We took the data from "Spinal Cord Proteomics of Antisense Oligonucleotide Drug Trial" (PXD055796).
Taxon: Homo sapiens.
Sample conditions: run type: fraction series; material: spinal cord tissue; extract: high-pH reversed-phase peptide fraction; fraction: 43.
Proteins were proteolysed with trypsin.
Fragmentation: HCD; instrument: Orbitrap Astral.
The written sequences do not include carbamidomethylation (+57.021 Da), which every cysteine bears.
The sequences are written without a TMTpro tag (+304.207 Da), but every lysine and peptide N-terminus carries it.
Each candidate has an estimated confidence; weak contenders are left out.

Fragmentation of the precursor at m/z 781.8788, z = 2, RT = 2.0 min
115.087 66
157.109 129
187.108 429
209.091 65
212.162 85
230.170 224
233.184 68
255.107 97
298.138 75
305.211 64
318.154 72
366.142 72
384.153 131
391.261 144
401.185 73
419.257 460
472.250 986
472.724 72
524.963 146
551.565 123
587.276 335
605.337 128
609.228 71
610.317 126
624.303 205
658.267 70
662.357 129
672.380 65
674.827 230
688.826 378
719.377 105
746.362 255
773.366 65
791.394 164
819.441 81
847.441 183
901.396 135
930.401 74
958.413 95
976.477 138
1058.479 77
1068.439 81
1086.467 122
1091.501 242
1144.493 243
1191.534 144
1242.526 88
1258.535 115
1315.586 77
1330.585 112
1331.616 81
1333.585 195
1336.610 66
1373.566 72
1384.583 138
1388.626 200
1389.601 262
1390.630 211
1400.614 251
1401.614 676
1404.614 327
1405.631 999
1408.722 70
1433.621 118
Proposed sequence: NWGGQEDREPA
Assignment confidence: 99%
Next best: none in contention
Mods: only the fixed ones; Theoretical neutral mass: 1561.7446 Da; Explained intensity: 40%; Protein match: Pre-B-cell leukemia transcription factor-interacting protein 1 (PBXIP1, Q96AQ6); Location: 504-514; Cleavage: one end was not made by the enzyme; Residues the ladder does not order: P10-A11
Interpreted peaks: {"y(2) +PA": 187.108, "y(4) +RE": 472.250, "y(5) +D": 587.276, "y(8) +GQE": 901.396, "y(9) +G": 958.413, "y(10) +W": 1144.493, "b(1) +N": 419.257, "b(2) +W": 605.337, "b(3) +G": 662.357, "b(4) +G": 719.377, "b(5) +Q": 847.441, "b(6) +E": 976.477, "b(7) +D": 1091.501, "b(8)^2 +R": 624.303, "b(9)^2 +E": 688.826, "y(3)-H2O": 298.138, "a(1)": 391.261, "a(5)": 819.441, "parent-NH3^2": 773.366, "tag ion": 305.211}